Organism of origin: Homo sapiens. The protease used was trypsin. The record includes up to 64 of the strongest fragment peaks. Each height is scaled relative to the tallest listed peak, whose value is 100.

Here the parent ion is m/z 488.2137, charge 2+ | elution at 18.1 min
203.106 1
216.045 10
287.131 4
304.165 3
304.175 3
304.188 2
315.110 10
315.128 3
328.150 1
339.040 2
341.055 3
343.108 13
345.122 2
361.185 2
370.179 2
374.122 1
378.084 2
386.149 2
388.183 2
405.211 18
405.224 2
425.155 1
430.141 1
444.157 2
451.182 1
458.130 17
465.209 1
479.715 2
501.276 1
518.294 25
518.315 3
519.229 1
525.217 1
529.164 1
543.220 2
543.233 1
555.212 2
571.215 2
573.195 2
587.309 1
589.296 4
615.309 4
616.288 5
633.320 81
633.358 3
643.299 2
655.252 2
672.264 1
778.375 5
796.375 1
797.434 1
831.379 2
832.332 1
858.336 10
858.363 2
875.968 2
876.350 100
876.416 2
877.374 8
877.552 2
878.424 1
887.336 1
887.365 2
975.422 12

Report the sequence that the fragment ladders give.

The precursor sits at m/z 488.2137 with charge 2+, so the neutral mass is 974.413 Da.

For the y series, read from the C-terminus and start from water plus a proton (19.018):
y2 304.165: +285.147 = maybe E + R, or V + W; order not shown
y3 405.211: +101.046 = T
y4 518.294: +113.083 = L/I
y5 633.320: +115.026 = D
y6 876.350: +243.030 = Y(+79.97)
Subtracting the last y ion from MH+: 99.07 = V

b series from the N-terminal end, starting value H+ (1.007):
b(n) 343.108: +342.101 = a stretch that the mass alone does not identify
b(n) 458.130: +115.022 = D
b(n) 571.215: +113.085 = L/I
b(n) 672.264: +101.049 = T
Last b -> MH+ - H2O (whole peptide): 285.15 = maybe E + R, or V + W; order not shown

Sequence with mass gaps: VY(+79.97)DLT[gap 285.147]. Leu and Ile weigh the same, so both are written L.

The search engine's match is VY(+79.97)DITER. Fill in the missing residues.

285.147 = ER (calculated 285.144)
Total: 974.411 Da calculated, 974.413 Da from the precursor.

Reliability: confident
Fragment assignments:
287.131: y2-NH3
304.165: y2
315.110: a2
343.108: b2
388.183: y3-NH3
405.211: y3
430.141: a3
458.130: b3
501.276: y4-NH3
518.294: y4
543.220: a4
571.215: b4
573.195: int(Y(+79.97)DIT)
615.309: y5-H2O
616.288: y5-NH3
633.320: y5
672.264: b5
858.336: y6-H2O
876.350: y6
975.422: precursor